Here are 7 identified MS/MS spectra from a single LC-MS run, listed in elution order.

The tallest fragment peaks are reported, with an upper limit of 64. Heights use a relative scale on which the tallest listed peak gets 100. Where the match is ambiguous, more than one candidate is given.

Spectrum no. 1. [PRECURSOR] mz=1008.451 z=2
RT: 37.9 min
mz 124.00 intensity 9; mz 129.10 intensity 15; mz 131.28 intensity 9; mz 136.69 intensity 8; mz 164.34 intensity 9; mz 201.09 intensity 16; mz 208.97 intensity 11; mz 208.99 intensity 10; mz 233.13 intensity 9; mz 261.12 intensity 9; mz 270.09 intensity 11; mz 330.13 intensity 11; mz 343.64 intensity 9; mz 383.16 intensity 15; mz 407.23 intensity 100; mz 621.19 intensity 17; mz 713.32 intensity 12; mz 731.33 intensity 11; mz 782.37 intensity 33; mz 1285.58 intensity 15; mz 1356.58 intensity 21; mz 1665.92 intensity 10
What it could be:
1. EAEAMKATEDGTPYDPYK	0.90
Formula: C87H130N20O33S
Species: Homo sapiens
Order not fixed by the main ion series: E1-A2, A4-K6, T8-T12, P13-D15, P16-K18
Fragment ions:
- y1-H2O, 129.10
- b2, 201.09
- PY-CO internal, 233.13
- PY internal, 261.12
- b3, 330.13
- b4-H2O, 383.16
- y3, 407.23
- b7-H2O, 713.32
- b7, 731.33
- y6, 782.37
- y11, 1285.58
- y12, 1356.58

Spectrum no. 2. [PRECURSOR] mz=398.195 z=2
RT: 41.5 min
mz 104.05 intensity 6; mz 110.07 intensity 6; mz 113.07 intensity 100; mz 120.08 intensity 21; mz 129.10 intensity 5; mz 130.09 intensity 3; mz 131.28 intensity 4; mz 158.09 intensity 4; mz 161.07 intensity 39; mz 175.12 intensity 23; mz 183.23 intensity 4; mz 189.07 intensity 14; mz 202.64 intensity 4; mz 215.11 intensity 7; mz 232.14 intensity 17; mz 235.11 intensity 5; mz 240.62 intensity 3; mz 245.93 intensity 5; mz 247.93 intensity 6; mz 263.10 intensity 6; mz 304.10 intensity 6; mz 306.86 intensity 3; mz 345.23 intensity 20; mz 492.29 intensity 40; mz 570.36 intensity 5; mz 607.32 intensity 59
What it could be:
1. GMDFIGR	0.99
Formula: C34H54N10O10S
Species: Homo sapiens
Order not fixed by the main ion series: G1-M2
Fragment ions:
- imm M, 104.05
- imm F, 120.08
- y1-NH3, 158.09
- a2, 161.07
- y1, 175.12
- b2, 189.07
- y2-NH3, 215.11
- y2, 232.14
- DF-CO internal, 235.11
- DF internal, 263.10
- b3, 304.10
- y3, 345.23
- y4, 492.29
- y5, 607.32

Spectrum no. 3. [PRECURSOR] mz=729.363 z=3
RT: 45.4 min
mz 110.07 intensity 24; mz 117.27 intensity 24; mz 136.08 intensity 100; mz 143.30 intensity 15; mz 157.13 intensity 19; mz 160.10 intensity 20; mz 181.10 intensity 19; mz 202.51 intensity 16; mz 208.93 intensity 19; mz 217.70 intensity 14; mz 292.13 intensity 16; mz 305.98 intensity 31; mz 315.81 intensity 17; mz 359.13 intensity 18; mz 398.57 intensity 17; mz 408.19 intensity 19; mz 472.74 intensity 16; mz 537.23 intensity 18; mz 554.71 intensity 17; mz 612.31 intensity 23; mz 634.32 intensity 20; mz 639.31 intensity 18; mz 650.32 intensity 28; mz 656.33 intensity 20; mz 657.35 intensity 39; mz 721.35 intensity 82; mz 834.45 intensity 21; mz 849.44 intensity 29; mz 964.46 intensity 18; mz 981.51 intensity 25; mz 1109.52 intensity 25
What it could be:
1. QEERLPIDENQLALEM(+15.99)NK	0.90
Formula: C91H152N26O34S
Species: Homo sapiens
Order not fixed by the main ion series: Q1-L5, P6-D8, E9-Q11, M16-K18
Fragment ions:
- y3, 408.19
- y8-H2O 2+, 472.74
- y4, 537.23
- b5-NH3, 639.31
- y5, 650.32
- b5, 656.33
- y6, 721.35
- y7, 834.45
- b7-NH3, 849.44
- b8-NH3, 964.46
- b8, 981.51

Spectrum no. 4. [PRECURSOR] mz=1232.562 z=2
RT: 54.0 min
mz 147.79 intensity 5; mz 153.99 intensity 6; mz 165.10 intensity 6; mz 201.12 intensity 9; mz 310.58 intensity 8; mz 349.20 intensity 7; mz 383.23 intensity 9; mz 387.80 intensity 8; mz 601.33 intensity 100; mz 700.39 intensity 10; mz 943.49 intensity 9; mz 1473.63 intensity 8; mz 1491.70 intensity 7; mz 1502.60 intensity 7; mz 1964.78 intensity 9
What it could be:
1. SLLSVSSGMEGDNEDNEVPEVTR	0.90
Formula: C99H162N28O43S
Species: Homo sapiens
Order not fixed by the main ion series: S1-L2, L3-V5, S6-E10, G11-D15, N16-E17, P19-R23
Fragment ions:
- b2, 201.12
- b4-H2O, 383.23
- y5, 601.33
- y6, 700.39
- y8, 943.49
- y13, 1473.63
- y18, 1964.78

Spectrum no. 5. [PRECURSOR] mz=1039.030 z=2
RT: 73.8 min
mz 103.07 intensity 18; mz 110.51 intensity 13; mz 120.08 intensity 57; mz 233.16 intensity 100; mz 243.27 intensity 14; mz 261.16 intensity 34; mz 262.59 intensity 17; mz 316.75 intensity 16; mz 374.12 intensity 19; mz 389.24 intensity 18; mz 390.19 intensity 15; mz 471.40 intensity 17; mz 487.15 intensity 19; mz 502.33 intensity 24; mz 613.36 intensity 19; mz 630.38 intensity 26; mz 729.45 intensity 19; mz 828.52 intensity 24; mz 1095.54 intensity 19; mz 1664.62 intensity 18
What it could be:
1. FLEDEMQNEIVVQLLEK	0.90
Formula: C92H149N21O31S
Species: Homo sapiens
Order not fixed by the main ion series: F1-L2, D4-I10, L15-K17
Fragment ions:
- imm F, 120.08
- a2, 233.16
- b2, 261.16
- EDE internal, 374.12
- y3, 389.24
- b3, 390.19
- y4, 502.33
- y5-NH3, 613.36
- y5, 630.38
- y6, 729.45
- y7, 828.52

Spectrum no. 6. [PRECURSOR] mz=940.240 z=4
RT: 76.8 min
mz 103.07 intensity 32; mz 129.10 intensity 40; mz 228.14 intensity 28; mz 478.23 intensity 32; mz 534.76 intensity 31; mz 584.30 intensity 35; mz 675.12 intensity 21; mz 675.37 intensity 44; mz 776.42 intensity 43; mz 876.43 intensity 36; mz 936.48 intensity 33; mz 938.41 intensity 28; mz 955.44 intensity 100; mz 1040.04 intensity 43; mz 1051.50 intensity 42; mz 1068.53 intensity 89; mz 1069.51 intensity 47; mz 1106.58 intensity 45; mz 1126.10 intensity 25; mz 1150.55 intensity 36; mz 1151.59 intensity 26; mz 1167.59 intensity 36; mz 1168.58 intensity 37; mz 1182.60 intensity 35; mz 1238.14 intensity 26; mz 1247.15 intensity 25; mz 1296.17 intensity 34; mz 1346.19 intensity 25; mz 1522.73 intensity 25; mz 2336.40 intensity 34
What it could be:
1. QLNHFWEIVVQDGITLITKEEASGSSVTAEEAKK	0.90
Formula: C166H265N43O56
Species: Homo sapiens
Order not fixed by the main ion series: Q1-E7, V10-Q11, D12-I14, T15-I17, T18-K19, E20-S23, G24-V27, A29-K34
Fragment ions:
- y1-H2O, 129.10
- LN internal, 228.14
- b7 2+, 478.23
- b8 2+, 534.76
- b9 2+, 584.30
- y6, 675.37
- y7, 776.42
- y17 2+, 876.43
- b7-NH3, 938.41
- b7, 955.44
- y20 2+, 1040.04
- b8-NH3, 1051.50
- b8, 1068.53
- y11, 1106.58
- b9-NH3, 1150.55
- b9, 1167.59
- y23 2+, 1182.60
- y24-NH3 2+, 1238.14
- y25 2+, 1296.17
- b24-H2O 2+, 1346.19
- y15, 1522.73

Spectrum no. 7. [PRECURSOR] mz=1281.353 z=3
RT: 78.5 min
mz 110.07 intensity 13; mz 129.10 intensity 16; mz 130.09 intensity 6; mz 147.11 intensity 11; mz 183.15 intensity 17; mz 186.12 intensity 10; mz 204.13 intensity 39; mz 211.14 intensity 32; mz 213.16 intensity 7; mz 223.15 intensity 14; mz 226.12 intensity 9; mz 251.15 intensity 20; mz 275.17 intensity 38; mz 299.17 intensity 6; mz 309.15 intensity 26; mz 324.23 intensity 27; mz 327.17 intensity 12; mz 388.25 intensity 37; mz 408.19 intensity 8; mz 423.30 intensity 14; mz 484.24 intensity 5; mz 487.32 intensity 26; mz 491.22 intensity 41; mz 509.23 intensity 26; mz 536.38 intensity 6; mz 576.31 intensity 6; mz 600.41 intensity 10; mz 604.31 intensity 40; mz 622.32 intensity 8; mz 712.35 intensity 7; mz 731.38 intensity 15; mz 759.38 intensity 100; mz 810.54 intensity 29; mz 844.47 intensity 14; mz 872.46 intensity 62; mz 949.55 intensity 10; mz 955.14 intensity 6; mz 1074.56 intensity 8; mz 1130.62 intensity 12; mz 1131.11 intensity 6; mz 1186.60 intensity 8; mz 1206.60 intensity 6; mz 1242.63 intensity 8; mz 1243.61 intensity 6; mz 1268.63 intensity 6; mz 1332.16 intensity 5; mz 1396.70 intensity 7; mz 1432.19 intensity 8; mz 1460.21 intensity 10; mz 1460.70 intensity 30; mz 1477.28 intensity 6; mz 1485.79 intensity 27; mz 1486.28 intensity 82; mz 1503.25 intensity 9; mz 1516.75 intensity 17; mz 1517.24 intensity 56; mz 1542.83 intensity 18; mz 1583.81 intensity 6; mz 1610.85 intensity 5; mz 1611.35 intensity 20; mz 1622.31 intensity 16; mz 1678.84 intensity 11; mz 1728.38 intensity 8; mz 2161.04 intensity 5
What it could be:
1. (-17.03)-QAPQTIHLPSGEILDVFDAAERYQQAGLPLIVLAGK	0.99
Formula: C175H277N45O52
Species: Homo sapiens
Order not fixed by the main ion series: Q1-Q4, P9-D15, V16-D18, A19-R22, Y23-Q24, Q25-G27, P29-L30
Fragment ions:
- imm H, 110.07
- y1-H2O, 129.10
- y1-NH3, 130.09
- y1, 147.11
- LP-CO internal, 183.15
- y2-H2O, 186.12
- y2, 204.13
- LP internal, 211.14
- IV internal, 213.16
- IH-CO internal, 223.15
- PQ internal, 226.12
- IH internal, 251.15
- y3, 275.17
- PQT-H2O internal, 309.15
- LPL internal, 324.23
- PQT internal, 327.17
- y4, 388.25
- b4, 408.19
- PLIV internal, 423.30
- PSGEI internal, 484.24
- y5, 487.32
- b5-H2O, 491.22
- b5, 509.23
- PLIVL internal, 536.38
- y6, 600.41
- b6-H2O, 604.31
- b6, 622.32
- a7, 731.38
- b7, 759.38
- y8, 810.54
- a8, 844.47
- b8, 872.46
- y18 2+, 949.55
- b22 2+, 1186.60
- b24 2+, 1332.16
- b27 2+, 1460.21
- b27 2+ iso1, 1460.70
- y28-NH3 2+, 1477.28
- y28 2+, 1485.79
- y28 2+ iso1, 1486.28
- b28 2+, 1516.75
- b28 2+ iso1, 1517.24
- b15, 1583.81

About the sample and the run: The sample was taken from Homo sapiens. The peptides come from proteins digested with trypsin. MS/MS acquired on Q Exactive HF.